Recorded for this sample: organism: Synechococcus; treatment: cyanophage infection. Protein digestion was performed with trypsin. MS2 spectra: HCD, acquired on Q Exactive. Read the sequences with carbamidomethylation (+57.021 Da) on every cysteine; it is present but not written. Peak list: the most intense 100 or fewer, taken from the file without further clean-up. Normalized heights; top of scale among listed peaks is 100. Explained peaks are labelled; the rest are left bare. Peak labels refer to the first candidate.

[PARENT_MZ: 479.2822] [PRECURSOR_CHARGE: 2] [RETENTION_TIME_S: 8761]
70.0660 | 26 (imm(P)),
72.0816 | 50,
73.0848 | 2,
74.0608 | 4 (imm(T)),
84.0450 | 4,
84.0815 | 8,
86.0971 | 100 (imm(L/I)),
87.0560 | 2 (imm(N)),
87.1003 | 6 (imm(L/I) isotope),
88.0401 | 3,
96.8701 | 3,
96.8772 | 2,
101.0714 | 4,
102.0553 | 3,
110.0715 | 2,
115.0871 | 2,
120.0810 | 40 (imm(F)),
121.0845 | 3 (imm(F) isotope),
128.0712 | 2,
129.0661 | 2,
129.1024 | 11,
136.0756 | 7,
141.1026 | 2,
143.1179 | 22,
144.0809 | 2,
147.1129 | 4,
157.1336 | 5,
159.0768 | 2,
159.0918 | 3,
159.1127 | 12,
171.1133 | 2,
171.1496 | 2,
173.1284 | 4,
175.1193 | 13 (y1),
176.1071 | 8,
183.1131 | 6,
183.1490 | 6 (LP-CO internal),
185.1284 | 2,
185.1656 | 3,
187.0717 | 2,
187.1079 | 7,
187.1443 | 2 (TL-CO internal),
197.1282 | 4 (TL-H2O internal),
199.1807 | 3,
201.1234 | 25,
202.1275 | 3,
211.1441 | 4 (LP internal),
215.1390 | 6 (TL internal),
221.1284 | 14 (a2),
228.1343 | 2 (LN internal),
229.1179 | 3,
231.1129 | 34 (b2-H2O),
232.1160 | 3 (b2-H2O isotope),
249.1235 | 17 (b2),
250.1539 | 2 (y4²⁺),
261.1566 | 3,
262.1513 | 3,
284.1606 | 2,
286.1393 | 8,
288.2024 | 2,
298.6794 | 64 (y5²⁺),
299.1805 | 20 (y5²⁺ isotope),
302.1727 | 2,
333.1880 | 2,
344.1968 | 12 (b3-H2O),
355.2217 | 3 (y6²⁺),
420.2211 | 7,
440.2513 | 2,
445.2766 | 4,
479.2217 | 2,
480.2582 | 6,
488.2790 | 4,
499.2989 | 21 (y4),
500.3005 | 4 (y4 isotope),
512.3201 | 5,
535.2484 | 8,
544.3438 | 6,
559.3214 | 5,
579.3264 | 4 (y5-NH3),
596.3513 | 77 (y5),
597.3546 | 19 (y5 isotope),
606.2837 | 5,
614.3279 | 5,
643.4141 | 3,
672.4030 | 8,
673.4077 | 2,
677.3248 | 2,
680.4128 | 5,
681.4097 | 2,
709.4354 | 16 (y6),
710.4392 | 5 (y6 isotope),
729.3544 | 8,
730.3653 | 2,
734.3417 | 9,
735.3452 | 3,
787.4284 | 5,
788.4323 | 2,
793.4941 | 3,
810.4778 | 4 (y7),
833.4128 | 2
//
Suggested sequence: FTLPPLNR
Confidence in the match: 0.99
Calculated mass: 956.5444 Da; Matched intensity: 59%; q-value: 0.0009; Stretches of unproven order: P5-N7